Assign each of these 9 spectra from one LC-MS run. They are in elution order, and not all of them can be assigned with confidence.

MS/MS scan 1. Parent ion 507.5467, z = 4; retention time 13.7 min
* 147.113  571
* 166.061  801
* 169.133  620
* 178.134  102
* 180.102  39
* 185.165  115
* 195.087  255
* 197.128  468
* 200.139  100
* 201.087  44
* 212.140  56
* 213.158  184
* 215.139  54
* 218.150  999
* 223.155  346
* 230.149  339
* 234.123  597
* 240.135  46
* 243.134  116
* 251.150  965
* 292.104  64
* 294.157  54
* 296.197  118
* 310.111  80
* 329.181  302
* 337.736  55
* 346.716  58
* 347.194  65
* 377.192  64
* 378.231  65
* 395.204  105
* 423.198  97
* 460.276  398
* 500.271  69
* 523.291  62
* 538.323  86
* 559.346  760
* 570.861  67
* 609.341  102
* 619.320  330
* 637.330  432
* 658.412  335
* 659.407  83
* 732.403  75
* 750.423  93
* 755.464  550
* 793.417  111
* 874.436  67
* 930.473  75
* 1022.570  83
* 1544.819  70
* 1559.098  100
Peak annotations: y1+ at 147.113, y2+ at 218.150, y3+ at 347.194, y4+ at 460.276, y5+ at 559.346, y6+ at 658.412, y7+ at 755.464, y7++ at 378.231, b2+ at 251.150, b4+ at 423.198, b6+ at 637.330, b7+ at 750.423, y2-H2O+ at 200.139, y3-H2O+ at 329.181, b6-H2O+ at 619.320, b7-H2O+ at 732.403, a2+ at 223.155, a4+ at 395.204, internal PV-CO at 169.133, internal VL-CO at 185.165, internal HG at 195.087, internal PV at 197.128, internal EA at 201.087, internal TK-H2O at 212.140, internal VL at 213.158, internal LT at 215.139, internal TK at 230.149, internal LE at 243.134, internal HGV at 294.157, internal PVV at 296.197, internal PVVLE at 538.323
Peptide matches:
* IHGDLTLHGVTKPVVLEAK - confident
Modifications: none
Explained intensity: 77%
Observed mass: 2026.158 Da

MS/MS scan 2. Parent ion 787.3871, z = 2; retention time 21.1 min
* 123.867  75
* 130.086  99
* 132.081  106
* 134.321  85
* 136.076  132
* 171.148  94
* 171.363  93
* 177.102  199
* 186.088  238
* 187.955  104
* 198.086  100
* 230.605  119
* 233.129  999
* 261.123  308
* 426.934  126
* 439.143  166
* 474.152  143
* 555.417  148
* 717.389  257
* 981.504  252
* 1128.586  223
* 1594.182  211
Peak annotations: y6+ at 717.389, y8+ at 981.504, y9+ at 1128.586, b2+ at 186.088, y1-NH3+ at 130.086, imm(Y) at 136.076
Peptide matches:
* ANPYFYTTQNNLK - probable
Modifications: none
Explained intensity: 28%
Observed mass: 1572.760 Da

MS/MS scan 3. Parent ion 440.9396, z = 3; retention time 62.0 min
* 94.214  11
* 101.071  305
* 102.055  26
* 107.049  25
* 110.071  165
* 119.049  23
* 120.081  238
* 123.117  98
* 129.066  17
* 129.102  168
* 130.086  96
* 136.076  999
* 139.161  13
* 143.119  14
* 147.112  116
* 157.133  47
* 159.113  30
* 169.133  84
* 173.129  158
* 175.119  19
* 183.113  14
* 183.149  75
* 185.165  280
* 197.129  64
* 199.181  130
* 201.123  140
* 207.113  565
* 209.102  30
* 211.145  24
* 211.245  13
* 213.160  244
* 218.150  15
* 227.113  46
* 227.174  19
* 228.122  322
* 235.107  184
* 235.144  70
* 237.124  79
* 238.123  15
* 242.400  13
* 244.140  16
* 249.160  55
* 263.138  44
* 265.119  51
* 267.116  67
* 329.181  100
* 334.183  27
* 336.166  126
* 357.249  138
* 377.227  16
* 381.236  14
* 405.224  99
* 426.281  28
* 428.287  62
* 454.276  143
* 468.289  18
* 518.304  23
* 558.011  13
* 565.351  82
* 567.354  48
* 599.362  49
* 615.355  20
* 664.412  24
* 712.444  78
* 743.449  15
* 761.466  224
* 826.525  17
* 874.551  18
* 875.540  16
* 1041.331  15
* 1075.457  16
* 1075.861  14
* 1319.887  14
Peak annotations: y1+ at 147.112, y3+ at 357.249, y4+ at 428.287, y5+ at 565.351, y6+ at 664.412, y7+ at 761.466, y7++ at 381.236, y8+ at 874.551, b2+ at 235.107, y1-H2O+ at 129.102, y1-NH3+ at 130.086, a2+ at 207.113, internal PV-CO at 169.133, internal LP-CO at 183.149, internal VL-CO at 185.165, internal PV at 197.129, internal LL-CO at 199.181, internal HA at 209.102, internal LP at 211.145, internal VL at 213.160, internal LL at 227.174, internal YV-CO at 235.144, internal YV at 263.138, internal PVHA at 405.224, imm(H) at 110.071, imm(Y) at 136.076
Peptide matches:
* AYVLLPVHAPLK - confident
Modifications: none
Explained intensity: 60%
Protein match: Outer membrane protein HofB (hofB, A0A7G1HPT2)
Observed mass: 1319.797 Da

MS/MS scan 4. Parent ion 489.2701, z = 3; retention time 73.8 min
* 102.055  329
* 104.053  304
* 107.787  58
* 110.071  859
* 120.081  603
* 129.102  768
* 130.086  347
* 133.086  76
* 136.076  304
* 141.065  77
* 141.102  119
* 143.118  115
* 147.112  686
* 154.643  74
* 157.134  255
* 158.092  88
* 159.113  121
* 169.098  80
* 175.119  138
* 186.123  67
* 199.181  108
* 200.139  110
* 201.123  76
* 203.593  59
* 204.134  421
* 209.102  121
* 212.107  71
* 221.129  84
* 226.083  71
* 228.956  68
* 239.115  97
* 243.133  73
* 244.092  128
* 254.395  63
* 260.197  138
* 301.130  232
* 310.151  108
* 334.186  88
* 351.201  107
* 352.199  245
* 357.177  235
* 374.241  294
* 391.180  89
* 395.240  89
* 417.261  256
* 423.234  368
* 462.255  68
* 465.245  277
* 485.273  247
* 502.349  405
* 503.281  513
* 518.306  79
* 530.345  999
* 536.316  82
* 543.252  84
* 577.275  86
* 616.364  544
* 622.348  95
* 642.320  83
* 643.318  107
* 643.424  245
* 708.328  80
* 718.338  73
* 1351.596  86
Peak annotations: y1+ at 147.112, y2+ at 260.197, y3+ at 374.241, y4+ at 503.281, y5+ at 616.364, b3+ at 352.199, b4+ at 423.234, b5+ at 536.316, y1-H2O+ at 129.102, y1-NH3+ at 130.086, y4-H2O+ at 485.273, b3-H2O+ at 334.186, b5-H2O+ at 518.306, a4+ at 395.240, internal THA at 310.151, internal LEN at 357.177, imm(E) at 102.055, imm(H) at 110.071
Peptide matches:
* ITHALENALENLK - possible
* LTHALENALENLK - possible
I/L variants: identical fragment masses.
Observed mass: 1464.788 Da

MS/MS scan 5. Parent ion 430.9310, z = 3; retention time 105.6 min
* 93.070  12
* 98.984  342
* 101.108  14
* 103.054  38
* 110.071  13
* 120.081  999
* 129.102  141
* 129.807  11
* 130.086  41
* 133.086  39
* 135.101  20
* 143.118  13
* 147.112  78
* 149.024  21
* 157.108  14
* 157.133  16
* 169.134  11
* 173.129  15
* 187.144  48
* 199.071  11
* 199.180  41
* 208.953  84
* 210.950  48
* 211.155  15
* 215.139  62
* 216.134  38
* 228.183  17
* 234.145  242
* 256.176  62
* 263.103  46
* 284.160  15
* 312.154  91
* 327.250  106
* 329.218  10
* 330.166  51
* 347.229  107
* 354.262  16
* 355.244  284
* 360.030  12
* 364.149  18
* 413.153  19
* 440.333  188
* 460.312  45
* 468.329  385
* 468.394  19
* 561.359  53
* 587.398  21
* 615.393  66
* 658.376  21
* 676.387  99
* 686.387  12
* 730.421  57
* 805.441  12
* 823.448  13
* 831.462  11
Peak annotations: y1+ at 147.112, y2+ at 234.145, y3+ at 347.229, y4+ at 460.312, y5+ at 561.359, y6+ at 676.387, y7+ at 823.448, b2+ at 256.176, b3+ at 355.244, b4+ at 468.329, b5+ at 615.393, b6+ at 730.421, b7+ at 831.462, y1-H2O+ at 129.102, y1-NH3+ at 130.086, y2-H2O+ at 216.134, y3-H2O+ at 329.218, y6-H2O+ at 658.376, y7-H2O+ at 805.441, b2-NH3++ at 120.081, a2+ at 228.183, a3+ at 327.250, a4+ at 440.333, a5+ at 587.398, internal TL-CO at 187.144, internal TL at 215.139, internal FD at 263.103, internal DTL-H2O at 312.154, internal DTL at 330.166, internal FDT at 364.149, imm(K) at 101.108
Peptide matches:
* RVVLFDTLISK - possible
* RVVLFDTLLSK - possible
I/L variants: identical fragment masses.
Observed mass: 1289.771 Da

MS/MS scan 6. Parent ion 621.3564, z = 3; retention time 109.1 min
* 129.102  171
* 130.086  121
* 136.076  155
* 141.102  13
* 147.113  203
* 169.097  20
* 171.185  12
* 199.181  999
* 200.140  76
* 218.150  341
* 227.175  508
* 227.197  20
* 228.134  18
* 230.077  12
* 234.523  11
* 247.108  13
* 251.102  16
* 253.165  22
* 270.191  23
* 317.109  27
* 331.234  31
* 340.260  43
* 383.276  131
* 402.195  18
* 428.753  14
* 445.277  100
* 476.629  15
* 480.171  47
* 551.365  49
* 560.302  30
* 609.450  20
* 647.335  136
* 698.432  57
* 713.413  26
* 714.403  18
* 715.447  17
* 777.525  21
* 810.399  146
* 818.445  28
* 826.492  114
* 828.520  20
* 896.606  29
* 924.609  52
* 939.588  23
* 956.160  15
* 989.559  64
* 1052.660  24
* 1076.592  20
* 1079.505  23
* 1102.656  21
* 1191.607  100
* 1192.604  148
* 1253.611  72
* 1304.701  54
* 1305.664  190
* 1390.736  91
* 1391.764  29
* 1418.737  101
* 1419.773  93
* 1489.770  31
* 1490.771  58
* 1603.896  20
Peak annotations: y1+ at 147.113, y2+ at 218.150, y3+ at 331.234, y4+ at 445.277, y5+ at 560.302, y6+ at 647.335, y7+ at 810.399, y11+ at 1253.611, y14++ at 818.445, b2+ at 227.175, b3+ at 340.260, b5+ at 609.450, b8+ at 924.609, b9+ at 1052.660, y1-H2O+ at 129.102, y1-NH3+ at 130.086, y2-H2O+ at 200.140, a2+ at 199.181, a8+ at 896.606, internal PA-CO at 141.102, internal PA at 169.097, internal NI at 228.134, internal DN at 230.077, internal YS at 251.102, internal LR at 270.191, internal SDN at 317.109, internal LLR at 383.276, internal YSDN at 480.171, imm(Y) at 136.076
Peptide matches:
* ILLLRPAFQYSDNIAK - confident
Modifications: none
Explained intensity: 70%
Observed mass: 1861.047 Da

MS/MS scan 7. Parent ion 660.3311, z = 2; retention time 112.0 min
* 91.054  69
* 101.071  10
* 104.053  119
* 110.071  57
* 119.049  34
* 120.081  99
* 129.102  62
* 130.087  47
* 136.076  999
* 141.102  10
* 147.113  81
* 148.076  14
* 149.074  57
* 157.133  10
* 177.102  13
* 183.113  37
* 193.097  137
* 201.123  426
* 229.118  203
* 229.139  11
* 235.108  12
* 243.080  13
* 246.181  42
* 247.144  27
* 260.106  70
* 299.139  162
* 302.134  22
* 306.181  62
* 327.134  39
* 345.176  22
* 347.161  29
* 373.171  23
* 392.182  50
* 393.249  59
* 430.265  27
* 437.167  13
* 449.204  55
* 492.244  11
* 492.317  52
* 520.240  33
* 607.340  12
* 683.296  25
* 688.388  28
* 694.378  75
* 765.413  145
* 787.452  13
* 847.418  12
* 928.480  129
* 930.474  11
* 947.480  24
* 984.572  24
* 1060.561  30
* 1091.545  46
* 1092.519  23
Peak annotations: y1+ at 147.113, y2+ at 246.181, y3+ at 393.249, y4+ at 492.317, y5+ at 607.340, y6+ at 694.378, y7+ at 765.413, y8+ at 928.480, y9+ at 1091.545, b2+ at 229.118, b3+ at 392.182, y1-H2O+ at 129.102, y1-NH3+ at 130.087, a2+ at 201.123, internal YA at 235.108, internal VF at 247.144, internal YY-CO at 299.139, internal SDV at 302.134, internal YY at 327.134, internal ASDV at 373.171, internal YASD at 437.167, internal SDVF at 449.204, imm(F) at 120.081, imm(Y) at 136.076
Peptide matches:
* DLYYASDVFVK - confident
Modifications: none
Explained intensity: 74%
Observed mass: 1318.648 Da

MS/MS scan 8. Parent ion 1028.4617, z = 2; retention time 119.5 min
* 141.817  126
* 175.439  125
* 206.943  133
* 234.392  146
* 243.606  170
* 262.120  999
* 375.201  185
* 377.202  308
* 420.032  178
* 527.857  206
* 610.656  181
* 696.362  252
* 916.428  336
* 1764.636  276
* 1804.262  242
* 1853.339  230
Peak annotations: y3+ at 377.202, y6+ at 696.362, y8+ at 916.428, b2+ at 262.120, b3+ at 375.201
Peptide matches:
* FNLC(cam)FENSQGYGYVTEK - probable
Modifications: carbamidomethylation on C4
Explained intensity: 51%
Observed mass: 2054.909 Da

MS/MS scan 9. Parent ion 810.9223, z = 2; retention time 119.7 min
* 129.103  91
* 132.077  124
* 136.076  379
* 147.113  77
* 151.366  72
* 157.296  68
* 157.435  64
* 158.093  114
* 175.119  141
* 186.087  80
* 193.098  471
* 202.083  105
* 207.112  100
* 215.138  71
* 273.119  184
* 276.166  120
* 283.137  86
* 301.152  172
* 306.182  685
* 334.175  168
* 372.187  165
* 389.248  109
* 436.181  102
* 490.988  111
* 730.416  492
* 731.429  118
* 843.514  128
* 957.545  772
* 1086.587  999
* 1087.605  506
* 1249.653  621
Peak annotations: y1+ at 175.119, y2+ at 276.166, y3+ at 389.248, y6+ at 730.416, y8+ at 957.545, y9+ at 1086.587, y10+ at 1249.653, b3+ at 301.152, b4+ at 372.187, y1-NH3+ at 158.093, b3-H2O+ at 283.137, internal NA at 186.087, internal SN at 202.083, internal LT at 215.138, internal SNA at 273.119, internal SNAY at 436.181, imm(Y) at 136.076
Peptide matches:
* VSNAYENLNNLLTR - confident
Modifications: none
Explained intensity: 63%
Observed mass: 1619.830 Da

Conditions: Sample conditions: organism: Helicobacter pylori. Proteins were proteolysed with trypsin.